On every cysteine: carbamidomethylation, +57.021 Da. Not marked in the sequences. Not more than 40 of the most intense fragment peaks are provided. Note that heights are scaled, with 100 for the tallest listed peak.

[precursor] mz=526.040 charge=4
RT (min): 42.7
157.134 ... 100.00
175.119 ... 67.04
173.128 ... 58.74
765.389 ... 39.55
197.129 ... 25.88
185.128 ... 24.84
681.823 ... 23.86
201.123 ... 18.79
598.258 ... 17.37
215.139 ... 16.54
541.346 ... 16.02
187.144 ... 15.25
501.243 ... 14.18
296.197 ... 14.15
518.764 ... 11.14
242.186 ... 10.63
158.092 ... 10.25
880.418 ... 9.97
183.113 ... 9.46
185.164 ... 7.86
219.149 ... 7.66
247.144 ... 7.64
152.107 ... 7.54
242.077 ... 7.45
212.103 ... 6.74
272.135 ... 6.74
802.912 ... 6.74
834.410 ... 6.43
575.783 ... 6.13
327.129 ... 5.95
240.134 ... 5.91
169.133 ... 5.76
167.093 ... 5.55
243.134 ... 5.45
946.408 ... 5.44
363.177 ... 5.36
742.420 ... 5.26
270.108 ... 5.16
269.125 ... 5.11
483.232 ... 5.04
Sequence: AILTVLKPNDRDSFNLER, probability 0.80
Peak identities:
157.134 ... 100.00 a(2)
175.119 ... 67.04 y(1)
173.128 ... 58.74 internal-TV-28
765.389 ... 39.55 y(6)
197.129 ... 25.88 internal-LT-18
185.128 ... 24.84 b(2)
681.823 ... 23.86 y(11)^2
201.123 ... 18.79 internal-TV
598.258 ... 17.37 internal-PNDRD
215.139 ... 16.54 internal-LT
541.346 ... 16.02 ?
187.144 ... 15.25 internal-LT-28
501.243 ... 14.18 ?
296.197 ... 14.15 ?
518.764 ... 11.14 y(8)^2
242.186 ... 10.63 internal-LK
158.092 ... 10.25 y(1)-17
880.418 ... 9.97 y(7)
183.113 ... 9.46 internal-TV-18
185.164 ... 7.86 ?
219.149 ... 7.66 ?
247.144 ... 7.64 ?
152.107 ... 7.54 ?
242.077 ... 7.45 ?
212.103 ... 6.74 internal-PN
272.135 ... 6.74 internal-DR
802.912 ... 6.74 ?
834.410 ... 6.43 ?
575.783 ... 6.13 ?
327.129 ... 5.95 internal-PND
240.134 ... 5.91 ?
169.133 ... 5.76 ?
167.093 ... 5.55 ?
243.134 ... 5.45 internal-LE
946.408 ... 5.44 ?
363.177 ... 5.36 ?
742.420 ... 5.26 ?
270.108 ... 5.16 ?
269.125 ... 5.11 ?
483.232 ... 5.04 internal-PNDR

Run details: The digestion used trypsin. Fragmentation was done with HCD.